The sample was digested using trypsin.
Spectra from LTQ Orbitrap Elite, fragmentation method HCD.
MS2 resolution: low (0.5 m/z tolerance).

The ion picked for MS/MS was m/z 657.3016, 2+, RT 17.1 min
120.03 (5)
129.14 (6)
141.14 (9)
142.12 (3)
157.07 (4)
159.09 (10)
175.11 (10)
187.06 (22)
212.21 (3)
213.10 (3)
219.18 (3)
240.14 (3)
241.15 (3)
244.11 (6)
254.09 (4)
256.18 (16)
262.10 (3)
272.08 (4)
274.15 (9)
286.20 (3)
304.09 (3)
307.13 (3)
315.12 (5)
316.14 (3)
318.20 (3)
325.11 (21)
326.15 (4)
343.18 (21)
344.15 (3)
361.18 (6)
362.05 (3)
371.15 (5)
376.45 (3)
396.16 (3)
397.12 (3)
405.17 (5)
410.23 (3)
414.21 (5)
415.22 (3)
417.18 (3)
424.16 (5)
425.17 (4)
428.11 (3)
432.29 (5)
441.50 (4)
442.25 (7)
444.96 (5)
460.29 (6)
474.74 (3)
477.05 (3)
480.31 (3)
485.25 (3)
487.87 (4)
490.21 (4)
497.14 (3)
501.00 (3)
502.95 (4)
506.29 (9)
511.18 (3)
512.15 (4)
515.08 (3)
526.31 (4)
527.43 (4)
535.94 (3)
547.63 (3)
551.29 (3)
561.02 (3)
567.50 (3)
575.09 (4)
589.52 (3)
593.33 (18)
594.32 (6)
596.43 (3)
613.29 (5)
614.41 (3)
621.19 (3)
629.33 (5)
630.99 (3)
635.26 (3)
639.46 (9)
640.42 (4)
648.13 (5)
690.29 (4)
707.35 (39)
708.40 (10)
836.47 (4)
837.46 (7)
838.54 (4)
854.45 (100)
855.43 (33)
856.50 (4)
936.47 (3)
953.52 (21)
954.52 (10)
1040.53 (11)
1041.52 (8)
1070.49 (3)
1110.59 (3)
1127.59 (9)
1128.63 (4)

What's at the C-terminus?
Arginine [R].

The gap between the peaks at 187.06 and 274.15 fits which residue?
For a gap of 87.09, the match is serine (S), with residue mass 87.03.

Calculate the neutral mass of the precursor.
The neutral mass is 1312.589 Da, from (m/z − 1.00728) × 2.

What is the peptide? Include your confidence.
ADSSVFNSTTER
P(correct): 0.99

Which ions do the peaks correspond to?
  120.03 imm(F)
  159.09 a2
  175.11 y1
  187.06 b2
  256.18 b3-H2O
  274.15 b3
  286.20 y2-H2O
  343.18 b4-H2O
  361.18 b4
  405.17 y3
  432.29 a5
  442.25 b5-H2O
  460.29 b5
  506.29 y4
  593.33 y5
  594.32 y5 isotope
  707.35 y6
  708.40 y6 isotope
  836.47 y7-H2O
  854.45 y7
  855.43 y7 isotope
  936.47 y8-NH3
  953.52 y8
  954.52 y8 isotope
  1040.53 y9
  1041.52 y9 isotope
  1110.59 y10-NH3
  1127.59 y10
  1128.63 y10 isotope

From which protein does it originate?
Elongation factor G (Ccel_2879, B8I873, Ruminiclostridium cellulolyticum), residues 331 to 342.